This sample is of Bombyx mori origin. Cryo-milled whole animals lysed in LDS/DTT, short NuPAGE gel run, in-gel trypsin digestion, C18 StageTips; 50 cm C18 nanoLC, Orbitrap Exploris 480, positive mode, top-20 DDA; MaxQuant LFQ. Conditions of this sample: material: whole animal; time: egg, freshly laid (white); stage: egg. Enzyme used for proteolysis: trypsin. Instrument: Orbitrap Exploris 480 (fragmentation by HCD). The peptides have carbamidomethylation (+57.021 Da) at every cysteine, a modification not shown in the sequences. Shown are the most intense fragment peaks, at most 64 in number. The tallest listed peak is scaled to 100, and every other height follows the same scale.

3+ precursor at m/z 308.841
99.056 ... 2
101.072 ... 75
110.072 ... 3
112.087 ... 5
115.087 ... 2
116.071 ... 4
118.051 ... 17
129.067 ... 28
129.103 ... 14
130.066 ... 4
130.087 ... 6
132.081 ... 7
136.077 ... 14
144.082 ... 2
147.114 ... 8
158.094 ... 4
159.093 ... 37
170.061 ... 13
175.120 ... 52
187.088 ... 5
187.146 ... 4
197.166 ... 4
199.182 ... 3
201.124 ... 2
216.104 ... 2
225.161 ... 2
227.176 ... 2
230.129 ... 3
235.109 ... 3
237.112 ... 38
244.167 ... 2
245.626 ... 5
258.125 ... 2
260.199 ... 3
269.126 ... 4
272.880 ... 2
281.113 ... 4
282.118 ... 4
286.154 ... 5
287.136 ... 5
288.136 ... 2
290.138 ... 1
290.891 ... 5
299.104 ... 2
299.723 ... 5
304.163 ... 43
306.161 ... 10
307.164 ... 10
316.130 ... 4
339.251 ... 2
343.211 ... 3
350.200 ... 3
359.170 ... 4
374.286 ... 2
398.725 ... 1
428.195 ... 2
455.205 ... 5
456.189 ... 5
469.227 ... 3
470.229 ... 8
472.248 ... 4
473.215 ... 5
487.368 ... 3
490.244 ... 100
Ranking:
* QPARPAER (98%)
Elemental formula: C38H65N15O12 | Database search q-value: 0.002 | Protein match: Large ribosomal subunit protein eL34 (RpL34, Q5UAQ5) | Neutral mass: 923.501 Da
Annotated peaks:
y1+ 175.120
y2+ 304.163
y4+ 472.248
y6++ 350.200
y7++ 398.725
y1-NH3+ 158.094
y2-H2O+ 286.154
y2-NH3+ 287.136
a1+ 101.072
immonium R-NH3 112.087